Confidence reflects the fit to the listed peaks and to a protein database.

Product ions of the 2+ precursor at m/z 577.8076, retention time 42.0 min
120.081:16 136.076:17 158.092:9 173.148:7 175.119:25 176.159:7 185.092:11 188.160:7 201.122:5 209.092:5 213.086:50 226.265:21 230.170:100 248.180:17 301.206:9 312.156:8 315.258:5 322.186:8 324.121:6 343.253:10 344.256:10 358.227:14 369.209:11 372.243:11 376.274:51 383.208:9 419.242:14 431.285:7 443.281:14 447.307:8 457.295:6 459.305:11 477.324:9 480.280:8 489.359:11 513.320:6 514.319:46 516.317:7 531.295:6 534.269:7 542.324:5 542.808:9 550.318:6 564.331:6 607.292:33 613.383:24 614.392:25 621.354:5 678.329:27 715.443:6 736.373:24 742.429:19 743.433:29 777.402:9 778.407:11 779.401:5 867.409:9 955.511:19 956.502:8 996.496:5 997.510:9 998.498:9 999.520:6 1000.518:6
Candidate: (tmt)-LYDDMIR (0.90)
Chemical formula: C48[13C]4H84N11[15N]O15S
Mass error: +0.2 ppm
Share of listed intensity explained: 24%
Bond coverage: 5 of 6
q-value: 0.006
Measured neutral mass: 1153.601 Da
Assigned peaks: y1+ (175.119), y3+ (419.242), y4+ (534.269), b1+ (343.253), b4+ (736.373), b5+ (867.409), y1-NH3+ (158.092), a1+ (315.258), imm. Y (136.076), intact tag (230.170)

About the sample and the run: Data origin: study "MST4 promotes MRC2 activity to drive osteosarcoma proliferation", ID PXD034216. Sample: Homo sapiens. Cleaved with trypsin. Instrument used: Orbitrap Fusion. Fragmentation used: HCD.